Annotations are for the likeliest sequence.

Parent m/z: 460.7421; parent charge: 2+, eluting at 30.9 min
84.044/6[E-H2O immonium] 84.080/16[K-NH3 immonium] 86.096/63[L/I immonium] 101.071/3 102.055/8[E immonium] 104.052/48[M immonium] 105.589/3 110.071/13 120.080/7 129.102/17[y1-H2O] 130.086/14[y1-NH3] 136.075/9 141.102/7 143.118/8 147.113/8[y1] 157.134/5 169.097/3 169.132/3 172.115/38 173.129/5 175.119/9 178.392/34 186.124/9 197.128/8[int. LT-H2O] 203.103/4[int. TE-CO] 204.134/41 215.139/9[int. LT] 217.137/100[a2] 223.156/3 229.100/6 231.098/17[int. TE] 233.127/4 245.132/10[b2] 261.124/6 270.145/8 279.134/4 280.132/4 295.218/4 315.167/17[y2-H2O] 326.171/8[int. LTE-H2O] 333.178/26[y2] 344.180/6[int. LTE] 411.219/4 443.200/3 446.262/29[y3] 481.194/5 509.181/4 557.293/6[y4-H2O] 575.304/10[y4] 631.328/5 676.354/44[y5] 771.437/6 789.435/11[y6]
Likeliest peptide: MLTELE[+57.0215]K - likely
Precursor neutral mass: 919.470 Da

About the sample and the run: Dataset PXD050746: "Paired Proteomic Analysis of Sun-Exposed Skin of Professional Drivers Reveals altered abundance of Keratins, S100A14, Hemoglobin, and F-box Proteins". Sample: Homo sapiens. Paired proteomic study of facial skin from professional drivers, whose one side of the face receives more sun through the vehicle window than the other. Each participant gave one sample from each side of the face; this dataset is the validation cohort of seven bus drivers, compared to an earlier cohort measured on another instrument. Sample details: material: facial skin (microdermabrasion sample). Cleavage enzyme: trypsin. Instrument and fragmentation method: Orbitrap Fusion Lumos, HCD.